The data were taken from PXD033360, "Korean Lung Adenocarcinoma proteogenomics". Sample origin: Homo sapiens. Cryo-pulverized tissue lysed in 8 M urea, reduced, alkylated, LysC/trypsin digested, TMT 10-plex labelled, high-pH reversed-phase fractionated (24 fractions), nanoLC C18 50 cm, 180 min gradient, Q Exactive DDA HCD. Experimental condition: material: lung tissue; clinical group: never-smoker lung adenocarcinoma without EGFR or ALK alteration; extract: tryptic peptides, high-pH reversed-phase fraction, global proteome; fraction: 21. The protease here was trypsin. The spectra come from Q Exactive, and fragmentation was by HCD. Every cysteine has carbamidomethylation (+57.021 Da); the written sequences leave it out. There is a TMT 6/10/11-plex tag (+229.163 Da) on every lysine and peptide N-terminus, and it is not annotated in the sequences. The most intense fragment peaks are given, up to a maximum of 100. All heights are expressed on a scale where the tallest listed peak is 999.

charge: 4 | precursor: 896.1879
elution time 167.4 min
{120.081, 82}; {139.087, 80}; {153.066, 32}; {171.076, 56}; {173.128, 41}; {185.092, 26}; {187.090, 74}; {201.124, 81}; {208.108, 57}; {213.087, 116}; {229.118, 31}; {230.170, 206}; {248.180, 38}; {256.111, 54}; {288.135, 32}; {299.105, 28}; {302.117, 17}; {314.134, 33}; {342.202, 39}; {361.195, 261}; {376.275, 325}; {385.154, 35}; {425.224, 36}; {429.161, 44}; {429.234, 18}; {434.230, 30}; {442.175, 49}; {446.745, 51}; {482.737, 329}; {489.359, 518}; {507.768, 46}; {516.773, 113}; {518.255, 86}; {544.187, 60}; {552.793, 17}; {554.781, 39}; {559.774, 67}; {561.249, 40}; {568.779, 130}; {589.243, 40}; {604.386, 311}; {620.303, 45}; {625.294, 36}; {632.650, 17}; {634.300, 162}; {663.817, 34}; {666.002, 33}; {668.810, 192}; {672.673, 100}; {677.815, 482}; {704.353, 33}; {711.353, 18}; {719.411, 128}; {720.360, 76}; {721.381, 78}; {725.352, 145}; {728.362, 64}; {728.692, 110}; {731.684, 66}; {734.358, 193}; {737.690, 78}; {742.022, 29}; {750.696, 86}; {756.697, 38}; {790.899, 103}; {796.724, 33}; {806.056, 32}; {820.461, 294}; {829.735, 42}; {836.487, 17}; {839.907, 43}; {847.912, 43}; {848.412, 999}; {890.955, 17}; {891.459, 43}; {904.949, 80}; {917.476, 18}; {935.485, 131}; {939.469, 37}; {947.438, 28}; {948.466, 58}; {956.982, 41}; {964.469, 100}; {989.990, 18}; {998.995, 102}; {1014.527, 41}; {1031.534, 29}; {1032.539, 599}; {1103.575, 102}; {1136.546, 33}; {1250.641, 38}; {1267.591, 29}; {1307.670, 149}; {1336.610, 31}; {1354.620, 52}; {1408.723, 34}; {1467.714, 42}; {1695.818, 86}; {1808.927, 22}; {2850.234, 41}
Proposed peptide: YRGDQDATMSILDISM[Oxidation]MTGFAPDTDDLK
Confidence: 0.60
Not ruled out: YRGDQDATMSILDISMM[Oxidation]TGFAPDTDDLK 0.35
From protein: Complement C3 (C3, P01024)
Protein positions: 1392-1419
Assigned peaks for the first candidate: 376.275 (y1 +K), 489.359 (y2 +L), 604.386 (y3 +D), 719.411 (y4 +D), 820.461 (y5 +T), 935.485 (y6 +D), 1032.539 (y7 +P), 516.773 (y7^2), 1103.575 (y8 +A), 1250.641 (y9 +F), 1307.670 (y10 +G), 1408.723 (y11 +T), 721.381 (b4), 361.195 (b4^2), 425.224 (b5^2 +Q), 964.469 (b6 +D), 482.737 (b6^2), 518.255 (b7^2 +A), 1136.546 (b8 +T), 568.779 (b8^2), 1267.591 (b9 +M), 634.300 (b9^2), 1354.620 (b10 +S), 677.815 (b10^2), 1467.714 (b11 +I), 734.358 (b11^2), 790.899 (b12^2 +L), 1695.818 (b13 +D), 848.412 (b13^2), 904.949 (b14^2 +I), 948.466 (b15^2 +S), 917.476 (y6-H2O), 1014.527 (y7-H2O), 507.768 (y7-H2O^2), 704.353 (b4-NH3), 947.438 (b6-NH3), 559.774 (b8-H2O^2), 625.294 (b9-H2O^2), 1336.610 (b10-H2O), 668.810 (b10-H2O^2), 725.352 (b11-H2O^2), 839.907 (b13-NH3^2), 939.469 (b15-H2O^2), 173.128 (internal SI-CO), 185.092 (internal PD-CO), 201.124 (internal SI), 213.087 (internal PD), 229.118 (internal LD), 314.134 (internal PDT), 342.202 (internal ILD), 429.161 (internal PDTD), 429.234 (internal SILD), 544.187 (internal PDTDD), 120.081 (F immonium), 230.170 (whole tag)